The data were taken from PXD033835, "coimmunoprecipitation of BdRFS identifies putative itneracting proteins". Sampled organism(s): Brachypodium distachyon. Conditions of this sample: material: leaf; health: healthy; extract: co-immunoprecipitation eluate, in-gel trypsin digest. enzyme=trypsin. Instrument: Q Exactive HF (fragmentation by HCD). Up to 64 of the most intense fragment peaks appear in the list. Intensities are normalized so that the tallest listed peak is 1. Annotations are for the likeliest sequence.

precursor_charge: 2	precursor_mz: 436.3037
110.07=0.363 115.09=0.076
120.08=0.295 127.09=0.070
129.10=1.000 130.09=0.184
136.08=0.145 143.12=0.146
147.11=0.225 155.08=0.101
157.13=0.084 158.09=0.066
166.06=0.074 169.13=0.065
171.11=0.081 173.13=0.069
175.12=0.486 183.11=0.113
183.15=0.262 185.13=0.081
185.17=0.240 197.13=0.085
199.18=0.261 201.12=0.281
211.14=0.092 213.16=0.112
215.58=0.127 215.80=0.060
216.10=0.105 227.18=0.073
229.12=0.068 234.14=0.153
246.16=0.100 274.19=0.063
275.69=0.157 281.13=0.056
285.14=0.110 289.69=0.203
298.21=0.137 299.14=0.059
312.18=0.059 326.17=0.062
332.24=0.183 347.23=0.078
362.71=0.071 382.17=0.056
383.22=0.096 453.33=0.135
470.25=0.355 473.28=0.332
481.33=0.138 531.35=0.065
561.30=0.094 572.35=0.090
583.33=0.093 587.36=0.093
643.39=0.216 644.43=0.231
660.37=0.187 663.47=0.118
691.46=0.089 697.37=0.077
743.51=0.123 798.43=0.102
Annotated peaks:
147.11 → y1+ +K
234.14 → y2+ +S
347.23 → y3+ +L
531.35 → y5+ +AL
644.43 → y6+ +L
743.51 → y7+ +V
129.10 → y1-H2O+
130.09 → y1-NH3+
211.14 → b2-NH3+
Best hit: KVLALLSK
Match confidence: 90%
Mods: none; Elemental formula: C41H78N10O10; Monoisotopic mass: 870.5902 Da; Mass error: +3.0 ppm; Matched intensity: 22%; Backbone bonds with an ion: 6 of 7; Organism: Brachypodium distachyon; Measured neutral mass: 870.593 Da; Residues the ladder does not order: A4-L5